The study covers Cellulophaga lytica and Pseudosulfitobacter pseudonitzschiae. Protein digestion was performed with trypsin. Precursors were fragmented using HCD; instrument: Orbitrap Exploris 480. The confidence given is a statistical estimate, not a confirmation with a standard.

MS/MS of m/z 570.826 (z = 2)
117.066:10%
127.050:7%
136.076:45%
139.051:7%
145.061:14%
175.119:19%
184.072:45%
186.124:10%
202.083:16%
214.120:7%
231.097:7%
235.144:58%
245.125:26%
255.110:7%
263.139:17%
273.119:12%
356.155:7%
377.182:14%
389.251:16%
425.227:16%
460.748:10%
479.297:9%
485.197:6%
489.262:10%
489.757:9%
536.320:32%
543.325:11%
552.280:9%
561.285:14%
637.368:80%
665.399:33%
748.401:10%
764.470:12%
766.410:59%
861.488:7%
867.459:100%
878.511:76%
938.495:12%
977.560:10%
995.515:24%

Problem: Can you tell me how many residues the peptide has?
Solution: 10 amino acid residues.

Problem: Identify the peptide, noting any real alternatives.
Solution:
1. YVNVSVFGKK (confidence 99%)

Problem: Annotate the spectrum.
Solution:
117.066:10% unassigned
127.050:7% unassigned
136.076:45% Imm-Y
139.051:7% unassigned
145.061:14% unassigned
175.119:19% unassigned
184.072:45% unassigned
186.124:10% unassigned
202.083:16% unassigned
214.120:7% unassigned
231.097:7% unassigned
235.144:58% a2
245.125:26% unassigned
255.110:7% unassigned
263.139:17% b2
273.119:12% unassigned
356.155:7% unassigned
377.182:14% b3
389.251:16% unassigned
425.227:16% unassigned
460.748:10% unassigned
479.297:9% y4
485.197:6% unassigned
489.262:10% b9-NH3++
489.757:9% unassigned
536.320:32% unassigned
543.325:11% unassigned
552.280:9% unassigned
561.285:14% unassigned
637.368:80% unassigned
665.399:33% y6
748.401:10% unassigned
764.470:12% y7
766.410:59% unassigned
861.488:7% y8-NH3
867.459:100% unassigned
878.511:76% y8
938.495:12% unassigned
977.560:10% unassigned
995.515:24% unassigned
Apparently also in the isolation window: GSGATETFTIR (2+), giving b2 145.061, y1 175.119, b3 202.083, b4 273.119, y3 389.251, y4 536.320, y5 637.368, y6 766.410, y7 867.459, y8 938.495, y9 995.515